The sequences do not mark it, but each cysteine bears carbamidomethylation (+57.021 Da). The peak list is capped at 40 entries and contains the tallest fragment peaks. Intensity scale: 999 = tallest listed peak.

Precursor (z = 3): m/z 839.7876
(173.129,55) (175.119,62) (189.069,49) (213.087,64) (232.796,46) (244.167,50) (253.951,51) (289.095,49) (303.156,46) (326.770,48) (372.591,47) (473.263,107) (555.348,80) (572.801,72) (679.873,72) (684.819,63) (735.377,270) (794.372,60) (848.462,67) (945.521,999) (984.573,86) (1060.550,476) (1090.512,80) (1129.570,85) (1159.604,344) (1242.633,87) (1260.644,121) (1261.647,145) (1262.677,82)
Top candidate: KELLASLTQCLTVDPLSTSVWR 90%
Modified residues: only the fixed ones; Molecular formula: C111H185N29O35S; Theoretical neutral mass: 2516.3309 Da; Precursor error: +4.0 ppm; Share of listed intensity explained: 80%; Backbone bonds with an ion: 10 of 21; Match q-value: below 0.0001; Organism: Mus musculus
Assigned peaks:
175.12 → y1
735.38 → y6
848.46 → y7
945.52 → y8
473.26 → y8++
1060.55 → y9
1159.60 → y10
1260.64 → y11
555.35 → b5
984.57 → b9
572.80 → b10++
679.87 → b12++
1242.63 → y11-H2O
213.09 → internal DP
289.10 → internal QC
1261.65 → y11 isotope

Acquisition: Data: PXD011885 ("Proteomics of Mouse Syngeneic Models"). The sample is from Mus musculus. Recorded for this sample: strain: MC38; tumor type: colorectal cancer; extract: membrane-enriched fraction. Peptides were generated by digestion with trypsin. Mass spectrometer Q Exactive, fragmentation HCD.